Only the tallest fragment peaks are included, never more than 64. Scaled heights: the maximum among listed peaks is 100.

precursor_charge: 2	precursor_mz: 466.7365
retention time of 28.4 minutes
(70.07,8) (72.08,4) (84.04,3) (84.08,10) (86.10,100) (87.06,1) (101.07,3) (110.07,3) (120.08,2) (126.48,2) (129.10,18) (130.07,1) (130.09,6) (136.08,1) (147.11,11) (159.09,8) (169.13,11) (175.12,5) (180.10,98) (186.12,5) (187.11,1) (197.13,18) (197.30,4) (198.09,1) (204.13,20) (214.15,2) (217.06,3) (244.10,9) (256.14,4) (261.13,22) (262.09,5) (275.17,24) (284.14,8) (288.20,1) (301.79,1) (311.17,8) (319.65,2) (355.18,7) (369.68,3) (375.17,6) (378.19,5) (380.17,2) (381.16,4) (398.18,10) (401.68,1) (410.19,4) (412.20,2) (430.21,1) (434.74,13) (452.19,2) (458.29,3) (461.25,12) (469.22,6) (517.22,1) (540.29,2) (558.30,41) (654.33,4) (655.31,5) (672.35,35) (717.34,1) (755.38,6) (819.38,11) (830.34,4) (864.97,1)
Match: LM[+15.9949]NPWAGK
Reliability: near certain
Molecular formula: C42H65N11O11S
Matched intensity: 70%
Backbone bonds with an ion: 7 of 7
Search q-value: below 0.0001
Protein: Asl1-like glycosyl hydrolase catalytic domain-containing protein (SMACR_02417, A0A8S8ZEA5)
Position in protein: 211-218
Marked peaks: 86.10 -> immonium L/I, 558.30 -> y_5, 672.35 -> y_6, 275.17 -> y_3, 261.13 -> b_2, 204.13 -> y_2, 129.10 -> y_1-H2O, 197.13 -> b_2-CH4SO, 434.74 -> prec-CH4SO++, 461.25 -> y_4, 819.38 -> y_7, 147.11 -> y_1, 84.08 -> immonium K-NH3, 398.18 -> internal NPW, 70.07 -> immonium P, 284.14 -> internal PW, 159.09 -> immonium W, 311.17 -> b_3-CH4SO, 355.18 -> internal PWA, 375.17 -> b_3, 755.38 -> y_7-CH4SO, 469.22 -> internal NPWA, 130.09 -> y_1-NH3, 655.31 -> y_6-NH3, 378.19 -> y_7-CH4SO++, 262.09 -> internal M[+15.9949]N, 186.12 -> y_2-H2O, 410.19 -> y_7++, 256.14 -> internal PW-CO, 412.20 -> internal PWAG, 87.06 -> immonium N, 187.11 -> y_2-NH3, 401.68 -> y_7-NH3++

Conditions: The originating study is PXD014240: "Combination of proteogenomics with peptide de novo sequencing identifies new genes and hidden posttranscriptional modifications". organism=Sordaria macrospora. Proteins were proteolysed with trypsin.